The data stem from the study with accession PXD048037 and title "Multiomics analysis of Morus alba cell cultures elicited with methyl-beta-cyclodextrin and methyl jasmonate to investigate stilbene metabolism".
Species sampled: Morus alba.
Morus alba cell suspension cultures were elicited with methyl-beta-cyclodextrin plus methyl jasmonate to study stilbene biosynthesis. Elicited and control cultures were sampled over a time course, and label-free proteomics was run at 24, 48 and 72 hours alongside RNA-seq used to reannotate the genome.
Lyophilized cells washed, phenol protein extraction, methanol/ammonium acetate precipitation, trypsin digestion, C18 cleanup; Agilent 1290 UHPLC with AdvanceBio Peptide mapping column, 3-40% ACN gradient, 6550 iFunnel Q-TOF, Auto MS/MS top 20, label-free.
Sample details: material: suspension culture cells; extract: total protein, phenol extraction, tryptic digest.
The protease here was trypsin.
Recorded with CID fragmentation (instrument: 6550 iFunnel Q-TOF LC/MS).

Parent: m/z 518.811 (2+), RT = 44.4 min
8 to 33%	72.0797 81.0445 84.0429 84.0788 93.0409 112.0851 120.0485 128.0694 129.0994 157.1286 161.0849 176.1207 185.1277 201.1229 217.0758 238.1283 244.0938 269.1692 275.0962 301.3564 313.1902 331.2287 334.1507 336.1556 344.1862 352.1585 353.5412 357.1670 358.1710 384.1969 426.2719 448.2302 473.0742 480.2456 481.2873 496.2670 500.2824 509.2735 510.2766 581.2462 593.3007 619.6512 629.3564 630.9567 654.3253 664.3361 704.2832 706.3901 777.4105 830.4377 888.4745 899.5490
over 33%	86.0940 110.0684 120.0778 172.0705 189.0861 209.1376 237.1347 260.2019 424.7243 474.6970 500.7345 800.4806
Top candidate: HVDGALLALK
Match confidence: almost certain, 99%
Matched intensity: 33%
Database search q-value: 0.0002
Residues the ladder does not order: G4-L6, L9-K10
Annotated peaks:
| m/z | ion |
|---|---|
| 72.08 | immonium V |
| 84.08 | immonium K-NH3 |
| 86.09 | immonium L/I |
| 110.07 | immonium H |
| 209.14 | a2 |
| 237.13 | b2 |
| 260.20 | y2 |
| 331.23 | y3 |
| 334.15 | b3-H2O |
| 352.16 | b3 |
| 593.30 | b6 |
| 706.39 | b7 |
| 777.41 | b8 |
| 800.48 | y8 |
| 899.55 | y9 |